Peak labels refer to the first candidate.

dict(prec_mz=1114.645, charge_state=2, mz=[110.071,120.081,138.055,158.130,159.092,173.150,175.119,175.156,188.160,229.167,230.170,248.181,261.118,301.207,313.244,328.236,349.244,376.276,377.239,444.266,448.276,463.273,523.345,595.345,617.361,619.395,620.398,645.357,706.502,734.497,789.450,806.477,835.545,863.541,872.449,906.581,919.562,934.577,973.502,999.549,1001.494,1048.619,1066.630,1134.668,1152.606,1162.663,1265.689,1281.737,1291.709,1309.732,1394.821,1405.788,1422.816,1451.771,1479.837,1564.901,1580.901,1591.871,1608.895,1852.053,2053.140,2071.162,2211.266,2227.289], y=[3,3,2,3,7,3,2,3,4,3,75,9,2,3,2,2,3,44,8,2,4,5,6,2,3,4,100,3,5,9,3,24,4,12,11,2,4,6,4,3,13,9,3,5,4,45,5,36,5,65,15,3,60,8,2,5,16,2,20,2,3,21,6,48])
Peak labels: 120.081 [Imm-F], 159.092 [Imm-W], 230.170 [cleaved tag], 349.244 [a1], 376.276 [y1], 377.239 [b1], 523.345 [y2], 620.398 [y3], 706.502 [a2], 734.497 [b2], 789.450 [y4-17], 806.477 [y4], 835.545 [a3], 863.541 [b3], 906.581 [a4], 919.562 [y5], 934.577 [b4], 1048.619 [b5], 1066.630 [y6], 1134.668 [a6], 1162.663 [b6], 1281.737 [a7], 1309.732 [b7], 1394.821 [a8], 1405.788 [b8-17], 1422.816 [b8], 1580.901 [a9], 1591.871 [b9-17], 1608.895 [b9], 1852.053 [y11]
Putative IDs:
1. (tmt)-FK(tmt)EANNFLWPFK(tmt) (0.99)
Mods: a TMT 6/10/11-plex tag on the N-terminus, a TMT 6/10/11-plex tag on K2 and a TMT 6/10/11-plex tag on K12
Bond coverage: 11 of 11
Source protein: Large ribosomal subunit protein uL30 (RPL7, P18124)
Residues: 201-212
Protein's organism: Homo sapiens
Measured neutral mass: 2227.275 Da
Order taken from the database: none

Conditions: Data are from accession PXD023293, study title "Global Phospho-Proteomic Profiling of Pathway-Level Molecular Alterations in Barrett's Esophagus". The sample originates from Homo sapiens. The sample: material: esophageal biopsy; multiplexed: Barrett's esophagus, paired adjacent normal and non-Barrett's control biopsies. Proteins were proteolysed with trypsin. Acquisition was done on Q Exactive HF-X. Note that fragments of known charge are reported as if singly charged.